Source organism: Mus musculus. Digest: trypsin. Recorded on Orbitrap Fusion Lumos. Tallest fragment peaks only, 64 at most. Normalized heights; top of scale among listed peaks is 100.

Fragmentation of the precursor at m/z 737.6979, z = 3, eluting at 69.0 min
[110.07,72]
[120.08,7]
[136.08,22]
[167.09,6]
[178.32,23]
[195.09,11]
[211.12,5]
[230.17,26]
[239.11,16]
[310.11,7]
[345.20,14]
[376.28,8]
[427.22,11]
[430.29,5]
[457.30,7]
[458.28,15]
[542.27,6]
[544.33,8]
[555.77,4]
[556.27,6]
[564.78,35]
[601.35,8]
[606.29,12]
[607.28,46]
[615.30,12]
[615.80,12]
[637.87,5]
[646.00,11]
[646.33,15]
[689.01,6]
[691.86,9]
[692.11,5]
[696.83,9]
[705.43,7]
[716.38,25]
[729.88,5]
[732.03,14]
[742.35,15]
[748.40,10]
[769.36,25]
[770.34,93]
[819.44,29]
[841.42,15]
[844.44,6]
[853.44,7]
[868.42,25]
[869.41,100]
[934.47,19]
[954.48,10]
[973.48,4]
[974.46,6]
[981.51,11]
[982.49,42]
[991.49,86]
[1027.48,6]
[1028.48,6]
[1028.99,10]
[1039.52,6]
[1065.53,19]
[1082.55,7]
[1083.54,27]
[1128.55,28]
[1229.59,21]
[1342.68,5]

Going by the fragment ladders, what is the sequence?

Precursor record: m/z 737.6979 | charge 3+ | neutral mass 2210.072 Da.

Stepping through the y ions from the C-terminus, beginning from water plus a proton (19.018):
y 748.40: +729.38 = an unassigned stretch
y 819.44: +71.04 = A
y 934.47: +115.03 = D
y 991.49: +57.02 = G
y 1128.55: +137.06 = H
y 1229.59: +101.04 = T
y 1342.68: +113.09 = L/I
Last y ion to whole peptide (MH+): 868.40 = an unassigned stretch

Here is the b series, read from the N-terminus and starting from a proton (1.007):
b1 345.20: +344.19 = a mass that would fit D, after taking off the terminal +229.16
b2 458.28: +113.08 = L/I
b3 607.28: +149.00 = C(+45.99)
b4 770.34: +163.06 = Y
b5 869.41: +99.07 = V
b6 982.49: +113.08 = L/I
b7 1083.54: +101.05 = T

What the steps support is (344.19 Da)LC(+45.99)YVLTHGDA(729.38 Da); they leave the rest open. L stands for leucine or isoleucine, which have the same mass.

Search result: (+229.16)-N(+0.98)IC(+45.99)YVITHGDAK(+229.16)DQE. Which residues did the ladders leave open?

The gap of 344.19 is (+229.16)-N(+0.98), calculated 344.190.
The gap of 729.38 is K(+229.16)DQE, calculated 729.386.
Peptide mass: 2210.075 Da (calculated).

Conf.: 0.99
Matched peaks: 110.07 (immonium H), 136.08 (immonium Y), 167.09 (HG-28 internal), 195.09 (HG internal), 211.12 (TH-28 internal), 230.17 (whole tag), 239.11 (TH internal), 310.11 (HGD internal), 345.20 (b1), 430.29 (a2), 458.28 (b2), 544.33 (DAK(+229.16) internal), 555.77 (y8-18^2), 556.27 (y8-17^2), 564.78 (y8^2), 601.35 (K(+229.16)DQ internal), 606.29 (y9-18^2), 607.28 (b3), 615.30 (y9^2), 615.80 (y9^2 iso1), 696.83 (b10^2), 732.03 (prec-17^3), 742.35 (a4), 748.40 (y4), 770.34 (b4), 819.44 (y5), 841.42 (a5), 869.41 (b5), 934.47 (y6), 973.48 (y7-18), 974.46 (y7-17), 982.49 (b6), 991.49 (y7), 1065.53 (b7-18), 1083.54 (b7), 1128.55 (y8), 1229.59 (y9), 1342.68 (y10)